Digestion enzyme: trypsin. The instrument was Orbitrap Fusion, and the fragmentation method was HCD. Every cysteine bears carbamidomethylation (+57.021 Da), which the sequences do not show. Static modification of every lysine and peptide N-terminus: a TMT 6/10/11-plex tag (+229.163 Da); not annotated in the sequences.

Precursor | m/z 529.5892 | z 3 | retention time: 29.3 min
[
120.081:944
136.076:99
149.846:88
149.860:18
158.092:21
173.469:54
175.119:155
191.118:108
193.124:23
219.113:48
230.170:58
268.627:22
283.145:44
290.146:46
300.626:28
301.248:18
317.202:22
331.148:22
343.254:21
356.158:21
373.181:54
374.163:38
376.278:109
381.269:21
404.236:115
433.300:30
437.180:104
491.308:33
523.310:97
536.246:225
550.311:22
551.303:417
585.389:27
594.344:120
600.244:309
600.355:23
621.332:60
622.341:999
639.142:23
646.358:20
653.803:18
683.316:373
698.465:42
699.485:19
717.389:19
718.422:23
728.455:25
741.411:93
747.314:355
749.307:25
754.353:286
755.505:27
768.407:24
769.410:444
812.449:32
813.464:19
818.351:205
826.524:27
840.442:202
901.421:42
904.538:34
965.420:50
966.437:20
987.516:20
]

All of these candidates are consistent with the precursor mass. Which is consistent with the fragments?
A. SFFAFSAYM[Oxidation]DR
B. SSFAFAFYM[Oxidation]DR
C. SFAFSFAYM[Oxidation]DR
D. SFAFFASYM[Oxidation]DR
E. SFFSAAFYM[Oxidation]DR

SSFAFAFYM[Oxidation]DR, listed as B.

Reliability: near certain
Fragment ions: 622.341 -> b4 | 120.081 -> Imm-F | 769.410 -> b5 | 551.303 -> b3 | 683.316 -> y5-CH4SO | 747.314 -> y5 | 600.244 -> y4 | 754.353 -> y6-CH4SO | 536.246 -> y4-CH4SO | 818.351 -> y6 | 840.442 -> b6 | 175.119 -> y1 | 594.344 -> a4 | 404.236 -> b2 | 191.118 -> internal-FA-CO | 437.180 -> y3 | 136.076 -> Imm-Y | 523.310 -> a3 | 741.411 -> a5 | 230.170 -> tag ion | 373.181 -> y3-CH4SO | 965.420 -> y7 | 219.113 -> internal-FA | 290.146 -> y2 | 901.421 -> y7-CH4SO | 374.163 -> y5++ | 812.449 -> a6 | 300.626 -> y4++ | 317.202 -> b1 | 268.627 -> y4-CH4SO++ | 158.092 -> y1-NH3 | 987.516 -> b7